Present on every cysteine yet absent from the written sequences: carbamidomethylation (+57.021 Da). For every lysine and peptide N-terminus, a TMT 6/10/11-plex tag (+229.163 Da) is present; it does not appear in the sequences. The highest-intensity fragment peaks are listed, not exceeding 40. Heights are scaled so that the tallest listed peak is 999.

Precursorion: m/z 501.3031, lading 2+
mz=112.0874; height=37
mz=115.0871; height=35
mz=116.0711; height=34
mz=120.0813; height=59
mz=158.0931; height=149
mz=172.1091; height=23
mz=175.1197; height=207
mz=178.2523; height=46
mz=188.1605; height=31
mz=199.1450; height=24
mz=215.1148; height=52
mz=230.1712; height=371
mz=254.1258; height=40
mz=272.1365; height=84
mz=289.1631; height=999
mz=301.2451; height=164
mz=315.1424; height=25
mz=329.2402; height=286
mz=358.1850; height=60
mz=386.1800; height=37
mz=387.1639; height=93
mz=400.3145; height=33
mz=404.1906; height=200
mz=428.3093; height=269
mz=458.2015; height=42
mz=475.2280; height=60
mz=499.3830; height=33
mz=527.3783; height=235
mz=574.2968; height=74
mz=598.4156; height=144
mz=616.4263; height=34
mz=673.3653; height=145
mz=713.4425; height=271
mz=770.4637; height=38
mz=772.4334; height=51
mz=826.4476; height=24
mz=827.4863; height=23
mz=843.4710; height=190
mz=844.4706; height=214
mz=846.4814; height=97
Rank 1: VVVAN[Deamidated]GGR (very high)
Mods: deamidation on N5
Formula: C40[13C]4H77N12[15N]O13
Mass error: +4.8 ppm
Share of listed intensity explained: 81%
Backbone bonds with an ion: 7 of 7
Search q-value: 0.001
Measured neutral mass: 1000.592 Da
Order not fixed by the main ion series: none
Fragment matches:
112.0874 → imm. R-NH3
158.0931 → y1-NH3
175.1197 → y1
199.1450 → VV internal
215.1148 → y2-NH3
230.1712 → cleaved tag
272.1365 → y3-NH3
289.1631 → y3
301.2451 → a1
329.2402 → b1
386.1800 → y4-H2O
387.1639 → y4-NH3
400.3145 → a2
404.1906 → y4
428.3093 → b2
458.2015 → y5-NH3
475.2280 → y5
499.3830 → a3
527.3783 → b3
574.2968 → y6
598.4156 → b4
673.3653 → y7
713.4425 → b5
770.4637 → b6
827.4863 → b7

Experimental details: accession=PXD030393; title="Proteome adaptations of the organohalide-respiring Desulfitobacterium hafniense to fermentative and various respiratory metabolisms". The sample was obtained from Desulfitobacterium hafniense DCB-2. The sample: strain: DCB-2; material: cells; extract: OFF-Gel peptide fraction; fraction: 03. Digestion was done with trypsin. Instrument = Orbitrap Fusion Lumos; fragmentation = HCD.